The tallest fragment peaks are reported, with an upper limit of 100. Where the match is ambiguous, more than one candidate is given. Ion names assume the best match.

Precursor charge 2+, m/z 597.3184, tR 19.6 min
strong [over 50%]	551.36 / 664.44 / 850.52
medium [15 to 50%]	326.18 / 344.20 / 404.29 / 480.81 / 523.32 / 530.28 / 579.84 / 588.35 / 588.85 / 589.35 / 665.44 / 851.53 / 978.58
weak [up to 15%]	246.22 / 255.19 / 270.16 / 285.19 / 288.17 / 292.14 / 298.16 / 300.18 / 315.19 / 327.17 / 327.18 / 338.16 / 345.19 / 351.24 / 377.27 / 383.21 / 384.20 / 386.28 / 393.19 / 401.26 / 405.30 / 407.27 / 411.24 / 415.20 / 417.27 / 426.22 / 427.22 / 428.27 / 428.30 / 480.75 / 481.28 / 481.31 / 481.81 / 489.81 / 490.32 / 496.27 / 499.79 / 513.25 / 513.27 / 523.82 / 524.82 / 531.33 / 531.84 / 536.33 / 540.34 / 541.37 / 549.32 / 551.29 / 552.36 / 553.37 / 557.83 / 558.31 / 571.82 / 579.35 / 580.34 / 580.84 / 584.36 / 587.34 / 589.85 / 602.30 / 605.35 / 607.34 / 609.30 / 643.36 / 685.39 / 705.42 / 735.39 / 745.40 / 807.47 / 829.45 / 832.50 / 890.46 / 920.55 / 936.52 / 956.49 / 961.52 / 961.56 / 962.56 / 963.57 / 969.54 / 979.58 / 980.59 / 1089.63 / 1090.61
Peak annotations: 246.22 [y2 +VK], 404.29 [y4 +GT], 551.36 [y5 +F], 664.44 [y6 +L], 850.52 [y7 +W], 978.58 [y8 +Q], 489.81 [y8^2], 540.34 [y9^2 +T], 344.20 [b3 +NTQ], 530.28 [b4 +W], 643.36 [b5 +L], 386.28 [y4-H2O], 832.50 [y7-H2O], 961.56 [y8-NH3], 480.81 [y8-H2O^2], 326.18 [b3-H2O], 513.27 [b4-NH3], 829.45 [b7-H2O], 588.35 [parent-H2O^2], 405.30 [y4 isotope], 531.33 [b4 isotope], 552.36 [y5 isotope], 665.44 [y6 isotope], 851.53 [y7 isotope], 962.56 [y8-NH3 isotope], 979.58 [y8 isotope]
Leading candidate: NTQWLFGTVK
How sure: 99%
Runners-up: nothing close
Mods: none
Chemical formula: C56H84N14O15
Calculated mass: 1192.6241 Da
Taxon: Saccharomyces cerevisiae
Measured neutral mass: 1192.622 Da
Peptide ends: one end was not made by the enzyme

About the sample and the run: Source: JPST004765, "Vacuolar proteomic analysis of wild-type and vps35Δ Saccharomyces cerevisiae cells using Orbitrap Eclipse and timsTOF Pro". Derived from Saccharomyces cerevisiae. Digestion protease: trypsin. Fragment masses are of low resolution, good to about 0.5 m/z.